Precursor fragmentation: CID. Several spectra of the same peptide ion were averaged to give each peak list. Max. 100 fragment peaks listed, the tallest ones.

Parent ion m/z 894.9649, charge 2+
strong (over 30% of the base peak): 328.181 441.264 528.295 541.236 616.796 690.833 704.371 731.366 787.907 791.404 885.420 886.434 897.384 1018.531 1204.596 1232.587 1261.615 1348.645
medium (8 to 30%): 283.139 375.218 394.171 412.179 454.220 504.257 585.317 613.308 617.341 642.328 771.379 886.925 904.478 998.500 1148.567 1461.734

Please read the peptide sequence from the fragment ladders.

The precursor has m/z 894.9649 and charge 2+, which gives a neutral mass of 1787.915 Da.

y series, read from the C-terminus, beginning at water plus a proton (19.018):
y 375.218: +356.200 = a gap of unknown composition
y 504.257: +129.039 = E
y 617.341: +113.084 = L/I
y 704.371: +87.030 = S
y 791.404: +87.033 = S
y 904.478: +113.074 = L/I
y 1018.531: +114.053 = N
y 1204.596: +186.065 = possibly W, or A + D, or E + G
y 1261.615: +57.019 = G
y 1348.645: +87.030 = S
y 1461.734: +113.089 = L/I
Mass difference, last y ion to MH+: 327.19 = a gap of unknown composition

The b ions, taken from the N-terminus, build up from a proton (1.007):
b 328.181: +327.174 = a gap of unknown composition
b 441.264: +113.083 = L/I
b 528.295: +87.031 = S
b 585.317: +57.022 = G
b 642.328: +57.011 = G
b 771.379: +129.051 = E
b 885.420: +114.041 = N
b 998.500: +113.080 = L/I

What the steps support is [327.174]LSGGENLSSLE[356.200]; they leave the rest open. L is written for L/I.

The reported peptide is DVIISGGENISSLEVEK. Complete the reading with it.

Gap 327.174 -> DVI (327.179)
Gap 356.200 -> VEK (356.206)
Calculated mass 1787.915 Da; observed 1787.915 Da.

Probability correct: 0.99
Peak annotations: b3 (328.18); y3 (375.22); b4 (441.26); y4 (504.26); b5 (528.30); b6 (585.32); y5 (617.34); b7 (642.33); y6 (704.37); y14²⁺ (731.37); b8 (771.38); y15²⁺ (787.91); y7 (791.40); b9 (885.42); prec-NH3²⁺ (886.43); prec-NH3²⁺ M+1 (886.93); y8 (904.48); b10 (998.50); y9 (1018.53); y11 (1204.60); y12 (1261.62); y13 (1348.65); y14 (1461.73)